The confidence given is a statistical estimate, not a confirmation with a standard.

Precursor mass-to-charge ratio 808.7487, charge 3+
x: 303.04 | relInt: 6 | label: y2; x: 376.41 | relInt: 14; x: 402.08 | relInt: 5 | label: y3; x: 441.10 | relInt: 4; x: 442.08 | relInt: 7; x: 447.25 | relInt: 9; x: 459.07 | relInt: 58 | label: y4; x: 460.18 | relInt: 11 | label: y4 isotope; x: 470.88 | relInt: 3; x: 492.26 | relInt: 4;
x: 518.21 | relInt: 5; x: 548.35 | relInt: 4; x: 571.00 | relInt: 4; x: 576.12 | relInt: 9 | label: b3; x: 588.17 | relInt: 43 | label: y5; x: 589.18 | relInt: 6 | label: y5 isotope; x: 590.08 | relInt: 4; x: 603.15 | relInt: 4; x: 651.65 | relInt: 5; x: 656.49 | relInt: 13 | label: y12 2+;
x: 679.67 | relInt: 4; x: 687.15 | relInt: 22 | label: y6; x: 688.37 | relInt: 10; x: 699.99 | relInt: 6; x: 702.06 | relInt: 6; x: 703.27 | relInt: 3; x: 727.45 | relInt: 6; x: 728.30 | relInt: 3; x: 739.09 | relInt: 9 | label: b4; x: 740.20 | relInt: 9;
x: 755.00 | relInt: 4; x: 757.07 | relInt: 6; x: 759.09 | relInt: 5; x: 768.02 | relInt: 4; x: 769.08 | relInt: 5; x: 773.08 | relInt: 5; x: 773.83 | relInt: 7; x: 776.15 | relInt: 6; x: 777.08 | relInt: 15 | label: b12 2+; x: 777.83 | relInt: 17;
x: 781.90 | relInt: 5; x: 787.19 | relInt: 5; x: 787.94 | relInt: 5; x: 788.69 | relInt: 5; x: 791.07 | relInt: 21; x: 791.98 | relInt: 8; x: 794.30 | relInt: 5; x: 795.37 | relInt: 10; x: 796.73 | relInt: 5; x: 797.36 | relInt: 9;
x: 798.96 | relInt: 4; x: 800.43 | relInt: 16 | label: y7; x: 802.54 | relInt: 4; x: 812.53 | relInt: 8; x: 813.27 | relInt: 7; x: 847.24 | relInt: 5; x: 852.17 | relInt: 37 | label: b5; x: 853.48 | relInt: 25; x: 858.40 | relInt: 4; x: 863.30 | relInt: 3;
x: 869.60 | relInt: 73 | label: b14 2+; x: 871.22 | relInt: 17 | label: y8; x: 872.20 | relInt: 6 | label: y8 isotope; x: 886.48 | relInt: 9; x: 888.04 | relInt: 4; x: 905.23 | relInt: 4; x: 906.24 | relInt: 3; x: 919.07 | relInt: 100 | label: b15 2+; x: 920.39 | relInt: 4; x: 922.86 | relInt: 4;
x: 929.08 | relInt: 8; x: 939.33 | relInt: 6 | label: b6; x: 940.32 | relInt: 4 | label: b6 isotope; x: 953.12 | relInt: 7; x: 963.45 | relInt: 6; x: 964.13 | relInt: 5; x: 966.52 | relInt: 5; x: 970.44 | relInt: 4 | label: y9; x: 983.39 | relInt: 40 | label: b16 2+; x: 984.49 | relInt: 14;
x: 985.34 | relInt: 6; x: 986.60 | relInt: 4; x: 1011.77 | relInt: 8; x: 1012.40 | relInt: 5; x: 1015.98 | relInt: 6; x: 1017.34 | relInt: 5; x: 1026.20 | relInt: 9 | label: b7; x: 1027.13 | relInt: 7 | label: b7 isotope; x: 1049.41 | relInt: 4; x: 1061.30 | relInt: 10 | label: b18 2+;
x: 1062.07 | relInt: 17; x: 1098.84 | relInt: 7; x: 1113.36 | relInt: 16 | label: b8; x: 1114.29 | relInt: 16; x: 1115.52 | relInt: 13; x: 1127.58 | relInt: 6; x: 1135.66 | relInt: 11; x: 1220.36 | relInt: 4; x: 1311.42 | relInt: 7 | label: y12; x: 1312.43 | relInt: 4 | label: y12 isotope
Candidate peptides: {"(tmt)-SC(cam)VYISSSPDEVALVEGVQR": "almost certain"}
Precursor error: +1.5 ppm
Intensity explained: 53%
Bond coverage: 14 of 19
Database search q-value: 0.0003
Species: Homo sapiens
Neutral mass: 2423.224 Da

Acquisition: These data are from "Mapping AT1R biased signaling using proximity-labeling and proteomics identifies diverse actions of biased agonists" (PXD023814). The sample analysed here came from Homo sapiens. Sample details: material: cells (streptavidin-enriched proximity-labeled proteins); genotype: doxycycline-inducible AT1R-APEX overexpression; extract: biotin-streptavidin enrichment; method: TMT multiplexed labeling, Orbitrap. Enzyme: trypsin. The method of fragmentation was CID. Fragment tolerance: 0.5 m/z.